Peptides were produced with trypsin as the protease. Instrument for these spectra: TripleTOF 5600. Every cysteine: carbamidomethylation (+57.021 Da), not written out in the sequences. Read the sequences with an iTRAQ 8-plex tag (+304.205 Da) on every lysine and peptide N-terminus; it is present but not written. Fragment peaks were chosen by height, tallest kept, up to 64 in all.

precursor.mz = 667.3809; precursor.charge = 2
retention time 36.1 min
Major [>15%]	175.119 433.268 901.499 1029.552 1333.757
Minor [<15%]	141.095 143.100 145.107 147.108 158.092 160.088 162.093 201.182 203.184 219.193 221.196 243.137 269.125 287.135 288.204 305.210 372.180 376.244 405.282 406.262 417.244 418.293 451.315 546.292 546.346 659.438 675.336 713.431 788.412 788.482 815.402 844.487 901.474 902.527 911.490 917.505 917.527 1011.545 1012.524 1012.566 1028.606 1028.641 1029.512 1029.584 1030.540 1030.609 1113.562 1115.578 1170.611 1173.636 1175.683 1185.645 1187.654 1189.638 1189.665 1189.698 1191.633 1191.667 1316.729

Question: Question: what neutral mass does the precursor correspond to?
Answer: Mass (neutral) 1332.747 Da, computed as (m/z − 1.00728) × 2.

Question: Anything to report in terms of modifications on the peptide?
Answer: No, nothing to report.

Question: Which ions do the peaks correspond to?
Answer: y(1) = 175.12, y(3) = 417.24, y(4) = 546.29, y(5) = 675.34, y(6) = 788.41, y(7) = 901.50, b(1) = 433.27, b(2) = 546.35, b(3) = 659.44, b(4) = 788.48, b(5) = 917.53, b(6) = 1030.61, y(1)-NH3 = 158.09, y(2)-NH3 = 287.14, a(1) = 405.28, parent = 1333.76, whole tag = 305.21

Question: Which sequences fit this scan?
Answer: QLLEELER (secure, 99%)

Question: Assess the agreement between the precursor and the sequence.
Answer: Calculated m/z 667.3851 implies an error of -6.2 ppm.

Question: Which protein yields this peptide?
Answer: Arginine and glutamate-rich protein 1 (Arglu1, Q3UL36), residues 169 to 176.